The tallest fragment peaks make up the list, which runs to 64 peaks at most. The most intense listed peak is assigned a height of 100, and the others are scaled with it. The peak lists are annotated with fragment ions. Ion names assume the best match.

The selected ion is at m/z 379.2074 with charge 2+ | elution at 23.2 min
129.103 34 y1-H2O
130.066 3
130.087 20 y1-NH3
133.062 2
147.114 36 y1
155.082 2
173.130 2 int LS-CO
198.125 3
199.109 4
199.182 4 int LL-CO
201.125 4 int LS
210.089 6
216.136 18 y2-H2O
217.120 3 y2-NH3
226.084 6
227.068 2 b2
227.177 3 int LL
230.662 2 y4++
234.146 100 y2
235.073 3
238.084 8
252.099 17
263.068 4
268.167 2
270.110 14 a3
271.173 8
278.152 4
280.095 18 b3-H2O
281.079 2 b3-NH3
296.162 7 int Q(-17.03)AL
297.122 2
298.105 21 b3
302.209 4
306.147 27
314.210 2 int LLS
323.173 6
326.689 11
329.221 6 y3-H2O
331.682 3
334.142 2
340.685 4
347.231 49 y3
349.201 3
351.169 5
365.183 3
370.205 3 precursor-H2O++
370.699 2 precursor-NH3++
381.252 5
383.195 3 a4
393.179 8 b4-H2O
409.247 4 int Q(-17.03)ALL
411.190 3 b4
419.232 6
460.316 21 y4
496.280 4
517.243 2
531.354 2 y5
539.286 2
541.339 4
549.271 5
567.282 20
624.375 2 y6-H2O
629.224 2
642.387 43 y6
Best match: DQ(-17.03)ALLSK
Posterior probability: 70%

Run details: For digestion, trypsin was used. Mass spectrometer Orbitrap Exploris 480, fragmentation HCD.